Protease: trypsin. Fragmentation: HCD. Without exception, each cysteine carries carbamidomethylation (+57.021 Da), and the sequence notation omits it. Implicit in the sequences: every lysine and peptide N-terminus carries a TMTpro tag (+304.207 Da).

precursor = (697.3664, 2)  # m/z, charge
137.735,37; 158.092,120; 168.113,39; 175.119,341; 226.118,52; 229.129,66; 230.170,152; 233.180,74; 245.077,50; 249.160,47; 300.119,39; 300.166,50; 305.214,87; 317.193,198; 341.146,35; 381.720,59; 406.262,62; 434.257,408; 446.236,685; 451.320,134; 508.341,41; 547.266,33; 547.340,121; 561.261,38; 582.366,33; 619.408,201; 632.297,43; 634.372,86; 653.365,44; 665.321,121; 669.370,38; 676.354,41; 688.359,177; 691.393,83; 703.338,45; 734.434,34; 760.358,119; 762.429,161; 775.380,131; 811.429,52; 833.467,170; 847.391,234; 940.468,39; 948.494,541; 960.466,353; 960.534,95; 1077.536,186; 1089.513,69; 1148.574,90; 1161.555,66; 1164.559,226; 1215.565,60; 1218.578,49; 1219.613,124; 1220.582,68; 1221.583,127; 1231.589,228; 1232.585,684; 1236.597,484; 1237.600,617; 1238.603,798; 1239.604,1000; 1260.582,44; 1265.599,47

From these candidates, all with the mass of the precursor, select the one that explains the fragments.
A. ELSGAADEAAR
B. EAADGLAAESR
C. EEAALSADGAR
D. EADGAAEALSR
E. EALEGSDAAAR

Result: A, ELSGAADEAAR.

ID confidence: firm
Labelled peaks: 158.09 -> y1-NH3; 175.12 -> y1; 229.13 -> y2-NH3; 245.08 -> DE internal; 300.17 -> y3-NH3; 305.21 -> intact tag; 317.19 -> y3; 406.26 -> a1; 434.26 -> b1; 446.24 -> y4; 547.34 -> b2; 561.26 -> y5; 632.30 -> y6; 634.37 -> b3; 688.36 -> precursor-H2O++; 691.39 -> b4; 703.34 -> y7; 734.43 -> a5; 760.36 -> y8; 762.43 -> b5; 833.47 -> b6; 847.39 -> y9; 948.49 -> b7; 960.47 -> y10; 1077.54 -> b8; 1148.57 -> b9; 1219.61 -> b10